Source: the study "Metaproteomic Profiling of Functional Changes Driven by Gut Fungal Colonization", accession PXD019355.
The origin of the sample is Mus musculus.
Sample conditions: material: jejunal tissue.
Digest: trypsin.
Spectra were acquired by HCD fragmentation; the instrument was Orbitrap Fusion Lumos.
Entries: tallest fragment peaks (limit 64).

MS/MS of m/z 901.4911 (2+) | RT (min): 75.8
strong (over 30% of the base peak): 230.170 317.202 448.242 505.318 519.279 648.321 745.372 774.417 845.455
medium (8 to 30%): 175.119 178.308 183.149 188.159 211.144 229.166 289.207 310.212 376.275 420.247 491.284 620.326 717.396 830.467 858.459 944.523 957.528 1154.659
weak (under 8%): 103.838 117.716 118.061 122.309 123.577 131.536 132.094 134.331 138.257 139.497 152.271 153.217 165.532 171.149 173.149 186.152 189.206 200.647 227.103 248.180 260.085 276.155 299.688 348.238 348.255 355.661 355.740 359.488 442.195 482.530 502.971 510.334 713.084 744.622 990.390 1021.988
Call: [+229.1629]-SMAEPLVAGPDEK[+229.1629]
Confidence in the match: secure
Close rivals: nothing close
Molecular formula: C73[13C]8H134N16[15N]2O25S
Calculated mass: 1800.9697 Da
Precursor error: -1.2 ppm
Intensity explained: 76%
Bond coverage: 11 of 12
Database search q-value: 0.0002
Source protein: Na(+)/H(+) exchange regulatory cofactor NHE-RF3 (Pdzk1, Q9JIL4)
Location: 473-485
Specificity: one end was not made by the enzyme
Residues the ladder does not order: P10-D11
Peaks accounted for:
* 376.275 = y1
* 505.318 = y2
* 717.396 = y4
* 774.417 = y5
* 845.455 = y6
* 944.523 = y7
* 1154.659 = y9
* 317.202 = b1
* 448.242 = b2
* 519.279 = b3
* 648.321 = b4
* 745.372 = b5
* 858.459 = b6
* 957.528 = b7
* 289.207 = a1
* 420.247 = a2
* 491.284 = a3
* 620.326 = a4
* 830.467 = a6
* 183.149 = int PL-CO
* 211.144 = int PL
* 227.103 = int EP
* 310.212 = int PLV
* 230.170 = cleaved tag